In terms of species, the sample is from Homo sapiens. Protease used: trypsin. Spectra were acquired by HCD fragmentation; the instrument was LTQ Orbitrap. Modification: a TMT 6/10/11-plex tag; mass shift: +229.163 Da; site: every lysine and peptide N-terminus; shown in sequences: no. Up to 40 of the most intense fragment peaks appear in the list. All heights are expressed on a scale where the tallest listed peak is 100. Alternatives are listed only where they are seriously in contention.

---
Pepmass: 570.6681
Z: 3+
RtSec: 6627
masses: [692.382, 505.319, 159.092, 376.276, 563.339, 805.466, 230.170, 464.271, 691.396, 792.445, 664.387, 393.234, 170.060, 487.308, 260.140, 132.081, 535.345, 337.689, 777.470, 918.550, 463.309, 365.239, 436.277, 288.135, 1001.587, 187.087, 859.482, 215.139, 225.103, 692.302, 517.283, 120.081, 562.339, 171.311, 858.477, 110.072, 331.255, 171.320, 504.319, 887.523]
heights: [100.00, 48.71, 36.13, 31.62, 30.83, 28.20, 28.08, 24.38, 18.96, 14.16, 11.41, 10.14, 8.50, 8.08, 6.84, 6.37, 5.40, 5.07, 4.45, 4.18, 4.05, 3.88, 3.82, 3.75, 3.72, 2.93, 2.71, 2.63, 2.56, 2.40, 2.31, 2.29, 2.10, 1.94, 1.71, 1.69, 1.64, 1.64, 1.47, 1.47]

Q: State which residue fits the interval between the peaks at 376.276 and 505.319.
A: Gap: 129.043 | Match: glutamate (E) | Residue mass: 129.043

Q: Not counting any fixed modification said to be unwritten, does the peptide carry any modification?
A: No reportable modification.

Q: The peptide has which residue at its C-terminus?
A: K (lysine).

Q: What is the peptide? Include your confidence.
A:
1. YAVEILTWEK - 0.99

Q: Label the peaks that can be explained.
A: b4 at 692.382 | y2 at 505.319 | immonium W at 159.092 | y1 at 376.276 | b3 at 563.339 | b5 at 805.466 | whole tag at 230.170 | b2 at 464.271 | y3 at 691.396 | y4 at 792.445 | a4 at 664.387 | b1 at 393.234 | y2-18 at 487.308 | internal TW-28 at 260.140 | a3 at 535.345 | y3-17^2+ at 337.689 | a5 at 777.470 | b6 at 918.550 | a1 at 365.239 | a2 at 436.277 | internal TW at 288.135 | b7-18 at 1001.587 | internal LT at 215.139 | y5-18 at 887.523